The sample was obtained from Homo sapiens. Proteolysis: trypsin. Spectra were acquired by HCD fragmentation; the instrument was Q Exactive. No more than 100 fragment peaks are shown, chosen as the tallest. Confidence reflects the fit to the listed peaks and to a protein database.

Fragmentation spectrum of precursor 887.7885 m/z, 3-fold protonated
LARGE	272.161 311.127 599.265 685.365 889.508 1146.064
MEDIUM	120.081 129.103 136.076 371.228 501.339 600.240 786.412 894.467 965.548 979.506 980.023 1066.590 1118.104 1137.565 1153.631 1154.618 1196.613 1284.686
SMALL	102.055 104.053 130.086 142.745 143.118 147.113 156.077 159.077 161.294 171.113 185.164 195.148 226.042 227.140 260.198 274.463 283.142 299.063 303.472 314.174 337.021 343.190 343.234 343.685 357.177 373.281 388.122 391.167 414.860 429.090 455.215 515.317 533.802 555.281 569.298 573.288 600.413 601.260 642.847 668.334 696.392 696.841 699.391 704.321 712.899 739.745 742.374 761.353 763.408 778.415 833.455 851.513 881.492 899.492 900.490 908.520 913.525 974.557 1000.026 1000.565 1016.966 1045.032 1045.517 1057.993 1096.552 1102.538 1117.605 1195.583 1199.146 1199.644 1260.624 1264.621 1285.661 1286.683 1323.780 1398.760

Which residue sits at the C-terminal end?
K, that is, lysine.

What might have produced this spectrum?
{"TGLVSDMGIFDQIMSTGGGGHVQLLK": "99%"}

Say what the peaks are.
104.053 = imm. M | 120.081 = imm. F | 129.103 = y1-H2O | 130.086 = y1-NH3 | 143.118 = internal-GL-CO | 147.113 = y1 | 159.077 = b2 | 171.113 = internal-GL | 260.198 = y2 | 272.161 = b3 | 343.234 = a4 | 357.177 = internal-DQI | 371.228 = b4 | 373.281 = y3 | 501.339 = y4 | 533.802 = y11++ | 555.281 = b6-H2O | 573.288 = b6 | 600.413 = y5 | 642.847 = y13++ | 699.391 = y14++ | 704.321 = b7 | 761.353 = b8 | 763.408 = y15++ | 851.513 = y8 | 894.467 = y17++ | 908.520 = y9 | 965.548 = y10 | 979.506 = y19++ | 1045.032 = y20++ | 1066.590 = y11 | 1102.538 = y21++ | 1137.565 = y22-NH3++ | 1146.064 = y22++ | 1153.631 = y12 | 1195.583 = y23++ | 1284.686 = y13

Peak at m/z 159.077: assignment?
The ion b2 accounts for m/z 159.077: the first 2 residues (TG), charge 1+.

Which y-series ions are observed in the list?
y1, y2, y3, y4, y5, y8, y9, y10, y11, y12, y13, y14, y15, y17, y19, y20, y21, y22 and y23.

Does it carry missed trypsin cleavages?
It has none.

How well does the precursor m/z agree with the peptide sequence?
+5.1 ppm, based on a calculated m/z of 887.7840.